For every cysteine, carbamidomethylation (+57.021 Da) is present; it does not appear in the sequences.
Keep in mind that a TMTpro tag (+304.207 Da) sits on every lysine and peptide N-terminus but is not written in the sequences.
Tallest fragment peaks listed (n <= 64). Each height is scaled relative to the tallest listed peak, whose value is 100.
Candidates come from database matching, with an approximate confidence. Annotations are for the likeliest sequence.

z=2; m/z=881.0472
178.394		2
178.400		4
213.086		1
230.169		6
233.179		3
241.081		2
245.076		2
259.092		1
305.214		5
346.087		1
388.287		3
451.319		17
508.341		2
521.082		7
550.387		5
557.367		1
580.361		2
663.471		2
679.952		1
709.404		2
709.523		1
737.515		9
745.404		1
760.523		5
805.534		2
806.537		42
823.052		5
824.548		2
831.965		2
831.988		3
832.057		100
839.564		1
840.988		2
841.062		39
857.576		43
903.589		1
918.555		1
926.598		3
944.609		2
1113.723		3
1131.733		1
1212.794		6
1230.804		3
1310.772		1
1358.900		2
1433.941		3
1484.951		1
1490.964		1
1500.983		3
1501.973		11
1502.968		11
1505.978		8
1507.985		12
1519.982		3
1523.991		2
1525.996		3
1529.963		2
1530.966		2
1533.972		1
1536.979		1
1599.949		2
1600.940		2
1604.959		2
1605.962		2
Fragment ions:
| m/z | ion |
|---|---|
| 451.319 | y1 +K |
| 550.387 | y2 +V |
| 663.471 | y3 +L |
| 760.523 | y4 +P |
| 857.576 | y5 +P |
| 737.515 | b1 +K |
| 1310.772 | b6 |
| 926.598 | y6-98 |
| 806.537 | b2-98 |
| 903.589 | b3-98 |
| 1113.723 | b5-98 |
| 557.367 | b5-98^2+ |
| 1212.794 | b6-98 |
| 709.523 | a1 |
| 832.057 | parent-98^2+ |
| 305.214 | tag ion |
Top hit: KS[Phospho]PPLVK
ID confidence: near certain, 99%
Modified residues: phosphorylation on S2; Molecular formula: C60[13C]21H141N12[15N]6O21P; Precursor error: +0.9 ppm; Explained intensity: 58%; Backbone bonds with an ion: 6 of 6; Protein match: C-myc promoter-binding protein (DENND4A, Q7Z401); Protein's organism: Homo sapiens

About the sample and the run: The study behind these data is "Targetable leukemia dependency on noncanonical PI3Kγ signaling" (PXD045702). Taxonomy: Homo sapiens. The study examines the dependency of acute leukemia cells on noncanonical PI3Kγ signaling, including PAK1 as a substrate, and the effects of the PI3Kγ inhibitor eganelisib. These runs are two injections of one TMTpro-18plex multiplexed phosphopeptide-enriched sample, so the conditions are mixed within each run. Recorded for this sample: extract: phosphopeptide enrichment (Fe-NTA). Peptides were produced with trypsin as the protease. Instrument: Orbitrap Fusion Lumos (fragmentation by HCD).